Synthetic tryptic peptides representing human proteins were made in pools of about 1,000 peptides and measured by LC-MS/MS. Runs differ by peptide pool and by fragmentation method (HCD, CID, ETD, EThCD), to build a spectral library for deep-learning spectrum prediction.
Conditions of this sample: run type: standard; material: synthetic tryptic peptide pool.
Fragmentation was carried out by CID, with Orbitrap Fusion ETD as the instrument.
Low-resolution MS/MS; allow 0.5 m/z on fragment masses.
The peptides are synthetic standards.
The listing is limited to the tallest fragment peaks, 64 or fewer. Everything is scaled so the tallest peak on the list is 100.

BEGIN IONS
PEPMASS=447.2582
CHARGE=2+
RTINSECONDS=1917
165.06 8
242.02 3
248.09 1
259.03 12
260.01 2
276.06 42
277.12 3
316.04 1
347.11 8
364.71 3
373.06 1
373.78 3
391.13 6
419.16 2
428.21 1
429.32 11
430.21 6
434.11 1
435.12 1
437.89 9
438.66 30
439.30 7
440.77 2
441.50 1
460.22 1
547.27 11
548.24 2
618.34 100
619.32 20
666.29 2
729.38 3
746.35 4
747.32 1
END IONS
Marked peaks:
618.34 y6
746.35 y7
373.78 y7++
276.06 b2
434.11 b4
364.71 y7-H2O++
259.03 b2-NH3
248.09 a2
347.11 b3 or y3
547.27 y5 or b5
438.66 parent-H2O++
619.32 y6 iso1
Proposed peptide: FQASLSLK
Posterior probability: 99%
Also possible: none
Mods: none
Chemical formula: C41H68N10O12
Error: +0.0 ppm
Cleavages seen: 3 of 7
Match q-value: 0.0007
Peptide ends: one end was not made by the enzyme
Stretches of unproven order: A3-S4, L5-K8